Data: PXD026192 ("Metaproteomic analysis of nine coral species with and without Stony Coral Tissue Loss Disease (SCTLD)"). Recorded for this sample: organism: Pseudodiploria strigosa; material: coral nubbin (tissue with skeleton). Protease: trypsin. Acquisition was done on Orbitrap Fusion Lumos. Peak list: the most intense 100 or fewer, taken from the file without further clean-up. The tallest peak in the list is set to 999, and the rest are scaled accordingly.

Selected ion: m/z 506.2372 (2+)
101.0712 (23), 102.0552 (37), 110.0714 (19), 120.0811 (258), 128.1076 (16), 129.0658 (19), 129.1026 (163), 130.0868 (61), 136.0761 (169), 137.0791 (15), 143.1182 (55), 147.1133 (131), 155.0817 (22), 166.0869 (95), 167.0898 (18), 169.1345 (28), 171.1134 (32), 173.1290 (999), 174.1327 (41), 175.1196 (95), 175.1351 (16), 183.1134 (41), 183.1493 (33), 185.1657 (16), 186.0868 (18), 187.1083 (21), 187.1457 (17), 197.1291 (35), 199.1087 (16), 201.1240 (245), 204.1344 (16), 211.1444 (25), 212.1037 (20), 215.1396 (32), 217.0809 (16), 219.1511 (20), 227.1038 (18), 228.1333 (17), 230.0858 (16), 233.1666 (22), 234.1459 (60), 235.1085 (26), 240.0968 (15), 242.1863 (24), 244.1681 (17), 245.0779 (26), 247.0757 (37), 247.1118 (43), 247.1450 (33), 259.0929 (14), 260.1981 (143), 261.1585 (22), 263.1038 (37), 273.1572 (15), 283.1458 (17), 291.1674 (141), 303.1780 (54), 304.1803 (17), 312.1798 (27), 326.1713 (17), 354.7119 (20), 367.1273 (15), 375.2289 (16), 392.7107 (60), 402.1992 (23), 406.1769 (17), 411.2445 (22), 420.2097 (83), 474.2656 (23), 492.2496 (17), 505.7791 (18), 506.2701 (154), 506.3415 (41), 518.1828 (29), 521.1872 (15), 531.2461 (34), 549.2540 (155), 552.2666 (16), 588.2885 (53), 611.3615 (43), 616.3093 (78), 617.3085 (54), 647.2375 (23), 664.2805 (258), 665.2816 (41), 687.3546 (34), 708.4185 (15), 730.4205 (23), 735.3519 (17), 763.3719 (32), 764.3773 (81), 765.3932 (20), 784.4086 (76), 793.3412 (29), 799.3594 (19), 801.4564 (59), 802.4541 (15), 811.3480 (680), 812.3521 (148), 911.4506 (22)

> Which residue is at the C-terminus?
It is lysine (K).

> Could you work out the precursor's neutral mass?
1010.460 Da, the result of (m/z minus 1.00728) times 2.

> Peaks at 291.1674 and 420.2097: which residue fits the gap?
The two peaks differ by 129.0423; this matches glutamate (E), residue mass 129.0426.

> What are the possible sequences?
SLFDEEGSK
Confidence in the match: 99%
Other possibilities: -

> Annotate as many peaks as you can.
102.0552 imm. E; 120.0811 imm. F; 129.1026 y1-H2O; 130.0868 y1-NH3; 147.1133 y1; 173.1290 a2; 174.1327 a2 13C; 183.1134 b2-H2O; 201.1240 b2; 217.0809 internal DE-CO; 233.1666 internal LF-CO; 234.1459 y2; 235.1085 internal FD-CO; 245.0779 internal DE; 259.0929 internal EE; 261.1585 internal LF; 263.1038 internal FD; 273.1572 y3-H2O; 291.1674 y3; 402.1992 y4-H2O; 406.1769 y7²⁺; 420.2097 y4; 521.1872 internal FDEE; 531.2461 y5-H2O; 549.2540 y5; 664.2805 y6; 665.2816 y6 13C; 793.3412 y7-H2O; 811.3480 y7; 812.3521 y7 13C

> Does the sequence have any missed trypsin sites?
None were missed.

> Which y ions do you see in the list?
y1, y2, y3, y4, y5, y6 and y7.

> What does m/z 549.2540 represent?
m/z 549.2540 is labelled y5, which refers to the last 5 residues (EEGSK), charge 1+.